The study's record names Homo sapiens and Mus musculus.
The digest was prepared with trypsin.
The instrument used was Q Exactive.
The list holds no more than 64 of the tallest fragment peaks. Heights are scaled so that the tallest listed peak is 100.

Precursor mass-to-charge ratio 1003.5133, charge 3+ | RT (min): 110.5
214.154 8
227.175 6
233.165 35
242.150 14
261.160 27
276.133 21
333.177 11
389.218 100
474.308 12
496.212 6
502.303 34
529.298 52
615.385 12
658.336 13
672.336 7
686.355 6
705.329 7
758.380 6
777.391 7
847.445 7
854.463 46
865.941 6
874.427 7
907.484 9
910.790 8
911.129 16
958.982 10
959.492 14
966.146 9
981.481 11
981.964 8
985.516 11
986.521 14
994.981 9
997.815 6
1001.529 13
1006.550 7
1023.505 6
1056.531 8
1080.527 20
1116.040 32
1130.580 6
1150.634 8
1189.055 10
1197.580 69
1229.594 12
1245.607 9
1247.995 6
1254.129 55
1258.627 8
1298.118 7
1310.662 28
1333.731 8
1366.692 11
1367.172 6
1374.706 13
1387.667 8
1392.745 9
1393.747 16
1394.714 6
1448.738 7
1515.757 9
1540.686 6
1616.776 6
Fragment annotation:
mz,ion
333.177,y3
529.298,y5
658.336,y6
854.463,y8
1001.529,y9
1130.580,y10
1258.627,y11
1387.667,y12
1515.757,y13
758.380,y13(2+)
865.941,y15(2+)
958.982,y17(2+)
1023.505,y18(2+)
1080.527,y19(2+)
1116.040,y20(2+)
1197.580,y21(2+)
1254.129,y22(2+)
1310.662,y23(2+)
1374.706,y24(2+)
261.160,b2
389.218,b3
502.303,b4
615.385,b5
1367.172,b24(2+)
1189.055,y21-NH3(2+)
1245.607,y22-NH3(2+)
233.165,a2
474.308,a4
214.154,int. QI-CO
227.175,int. IL
242.150,int. QI
276.133,int. FQ
959.492,y17(2+)+i
Top candidate: IFQILYANEGESKKEQEFPVEPVGEK 99%
Modified residues: none | Calculated monoisotopic mass: 3007.5179 Da | Precursor error: +0.1 ppm | Cleavages seen: 19 of 25 | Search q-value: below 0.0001 | Source protein: Rho-associated protein kinase 2 (ROCK2, O75116) | Protein's organism: Homo sapiens | Residues whose order the peaks leave open: I1-F2, G10-E11, S12-K13, P19-V20, P22-V23, E25-K26